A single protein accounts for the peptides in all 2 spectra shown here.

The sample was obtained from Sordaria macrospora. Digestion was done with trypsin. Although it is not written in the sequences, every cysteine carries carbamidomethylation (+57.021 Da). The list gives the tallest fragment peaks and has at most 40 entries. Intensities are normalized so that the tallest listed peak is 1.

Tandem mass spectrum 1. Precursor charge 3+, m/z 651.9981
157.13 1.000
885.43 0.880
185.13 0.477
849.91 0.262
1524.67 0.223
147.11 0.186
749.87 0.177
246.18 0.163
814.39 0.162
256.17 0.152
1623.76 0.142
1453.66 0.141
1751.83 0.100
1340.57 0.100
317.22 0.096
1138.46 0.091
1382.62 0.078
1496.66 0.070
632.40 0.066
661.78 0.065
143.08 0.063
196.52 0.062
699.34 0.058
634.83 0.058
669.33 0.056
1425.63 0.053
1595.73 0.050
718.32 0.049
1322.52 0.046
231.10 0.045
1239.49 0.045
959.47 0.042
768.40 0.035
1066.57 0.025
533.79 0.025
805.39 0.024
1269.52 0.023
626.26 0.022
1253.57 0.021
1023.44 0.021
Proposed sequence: AIAAETESDRYDTTLAVK
How sure: 99%
Assignments:
mz,ion
147.11,y1
157.13,a2
185.13,b2
231.10,ET internal
246.18,y2
256.17,b3
317.22,y3
533.79,y9^2
632.40,y6
634.83,y11^2
699.34,y12^2
749.87,y13^2
805.39,y14-H2O^2
814.39,y14^2
849.91,y15^2
885.43,y16^2
1524.67,b14
1751.83,y16-H2O

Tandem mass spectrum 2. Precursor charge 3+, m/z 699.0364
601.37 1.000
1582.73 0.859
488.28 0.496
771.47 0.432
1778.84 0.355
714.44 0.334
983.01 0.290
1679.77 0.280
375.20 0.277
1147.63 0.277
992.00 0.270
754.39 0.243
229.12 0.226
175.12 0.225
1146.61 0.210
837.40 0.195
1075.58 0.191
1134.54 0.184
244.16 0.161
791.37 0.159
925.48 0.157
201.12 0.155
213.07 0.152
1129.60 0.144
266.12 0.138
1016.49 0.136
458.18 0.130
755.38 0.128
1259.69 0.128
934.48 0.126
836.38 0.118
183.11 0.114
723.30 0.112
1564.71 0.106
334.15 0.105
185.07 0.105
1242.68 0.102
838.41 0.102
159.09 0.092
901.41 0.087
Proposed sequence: IDDNLGAHLANW[Trp->Kynurenin]GIILAER
How sure: 90%
Assignments:
mz,ion
159.09,imm W
175.12,y1
201.12,a2
229.12,b2
266.12,GAH internal
375.20,y3
458.18,b4
488.28,y4
601.37,y5
714.44,y6
754.39,y14-NH3^2
771.47,y7
836.38,b8
925.48,y17-NH3^2
983.01,y18-NH3^2
1075.58,y9
1129.60,y10-NH3
1134.54,b11
1146.61,y10
1242.68,y11-NH3
1259.69,y11

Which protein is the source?
Ubiquitin carboxyl-terminal hydrolase (SMACR_09023, A0A8S8ZXH7).

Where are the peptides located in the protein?
AIAAETESDRYDTTLAVK (91-108), IDDNLGAHLANWGIILAER (245-263).

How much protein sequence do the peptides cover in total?
Out of 788 residues, 37; that is 5%.